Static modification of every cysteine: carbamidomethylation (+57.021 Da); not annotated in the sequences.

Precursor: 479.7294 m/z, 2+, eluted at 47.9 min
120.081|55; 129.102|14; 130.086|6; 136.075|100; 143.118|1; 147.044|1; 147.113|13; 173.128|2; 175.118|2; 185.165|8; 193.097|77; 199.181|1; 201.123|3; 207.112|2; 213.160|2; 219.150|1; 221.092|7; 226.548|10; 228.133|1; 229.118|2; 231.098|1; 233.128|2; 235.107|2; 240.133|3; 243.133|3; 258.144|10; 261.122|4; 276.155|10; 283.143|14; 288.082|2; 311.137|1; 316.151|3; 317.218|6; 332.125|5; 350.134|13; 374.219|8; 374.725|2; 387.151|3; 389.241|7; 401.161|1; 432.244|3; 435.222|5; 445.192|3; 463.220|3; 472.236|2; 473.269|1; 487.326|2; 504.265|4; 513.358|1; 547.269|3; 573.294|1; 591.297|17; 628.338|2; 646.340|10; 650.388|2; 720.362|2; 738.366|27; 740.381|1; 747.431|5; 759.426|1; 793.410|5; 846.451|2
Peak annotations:
147.113 y1
276.155 y2
389.241 y3
504.265 y4
591.297 y5
738.366 y6
221.092 b2
129.102 y1-H2O
130.086 y1-NH3
258.144 y2-H2O
720.362 y6-H2O
193.097 a2
201.123 int. DI-CO
207.112 int. FS-CO
229.118 int. DI
235.107 int. FS
243.133 int. IE
283.143 int. YF-CO
311.137 int. YF
316.151 int. SDI
332.125 int. FSD-H2O
350.134 int. FSD
445.192 int. SDIE
463.220 int. FSDI
120.081 Imm-F
136.075 Imm-Y
Candidate: GYFSDIEK (0.99)
Modifications: none
Formula: C44H63N9O15
Calculated monoisotopic mass: 957.4444 Da
Explained intensity: 79%
Observed mass: 957.444 Da
Specificity: one end was not made by the enzyme
Residues the ladder does not order: G1-Y2

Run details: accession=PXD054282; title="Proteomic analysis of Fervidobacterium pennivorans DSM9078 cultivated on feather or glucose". Taxonomy: Fervidobacterium pennivorans DSM 9078. Recorded for this sample: strain: DSM 9078; genome: CP003260. Protease: trypsin. The measurements were made on Orbitrap Exploris 480.